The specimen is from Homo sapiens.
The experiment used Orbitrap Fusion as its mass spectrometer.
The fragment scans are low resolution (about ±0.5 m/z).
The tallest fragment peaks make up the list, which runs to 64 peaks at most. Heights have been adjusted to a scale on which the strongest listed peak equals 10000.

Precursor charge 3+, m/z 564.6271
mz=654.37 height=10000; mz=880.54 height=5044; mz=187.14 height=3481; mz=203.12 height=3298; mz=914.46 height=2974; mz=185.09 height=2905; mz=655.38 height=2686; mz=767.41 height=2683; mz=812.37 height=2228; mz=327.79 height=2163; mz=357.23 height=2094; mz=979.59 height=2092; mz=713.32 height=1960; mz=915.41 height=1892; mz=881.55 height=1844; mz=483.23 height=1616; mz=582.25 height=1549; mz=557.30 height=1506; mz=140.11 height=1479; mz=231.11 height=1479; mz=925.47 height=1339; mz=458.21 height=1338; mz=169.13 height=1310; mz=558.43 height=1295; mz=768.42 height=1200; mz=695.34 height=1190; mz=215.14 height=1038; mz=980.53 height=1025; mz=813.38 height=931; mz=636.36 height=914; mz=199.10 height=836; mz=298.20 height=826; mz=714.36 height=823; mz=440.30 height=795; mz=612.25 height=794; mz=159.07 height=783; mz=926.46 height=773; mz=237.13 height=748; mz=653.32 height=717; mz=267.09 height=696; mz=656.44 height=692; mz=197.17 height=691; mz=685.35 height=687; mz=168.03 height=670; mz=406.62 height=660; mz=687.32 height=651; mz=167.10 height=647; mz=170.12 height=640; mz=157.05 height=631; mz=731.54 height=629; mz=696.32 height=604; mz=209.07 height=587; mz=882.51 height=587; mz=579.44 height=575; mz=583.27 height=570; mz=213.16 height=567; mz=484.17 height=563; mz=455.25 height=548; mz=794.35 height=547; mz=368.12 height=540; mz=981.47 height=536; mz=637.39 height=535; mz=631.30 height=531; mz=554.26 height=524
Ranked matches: {"TEDTEHVIIPVC[Carbamidomethyl]LR[Label:13C(6)15N(4)]": "99%"}
Theoretical neutral mass: 1690.8588 Da; Share of listed intensity explained: 63%; Bonds covered: 9 of 13; Organism: Homo sapiens; Residues whose order the peaks leave open: T1-E2, D3-H6
Ion assignments: {"y1+": 185.09, "y2+": 298.20, "y3+": 458.21, "y4+": 557.30, "y5+": 654.37, "y5++": 327.79, "y6+": 767.41, "y7+": 880.54, "y8+": 979.59, "y12++": 731.54, "b2+": 231.11, "b6+": 713.32, "b6++": 357.23, "b7+": 812.37, "b7++": 406.62, "b8+": 925.47, "y1-H2O+": 167.10, "y5-H2O+": 636.36, "b2-H2O+": 213.16, "b6-H2O+": 695.34, "b7-H2O+": 794.35, "a2+": 203.12, "y5+ isotope": 655.38, "b6-H2O+ isotope": 696.32, "b6+ isotope": 714.36, "y6+ isotope": 768.42, "b7+ isotope": 813.38, "y7+ isotope": 881.55, "b8+ isotope": 926.46, "y8+ isotope": 980.53}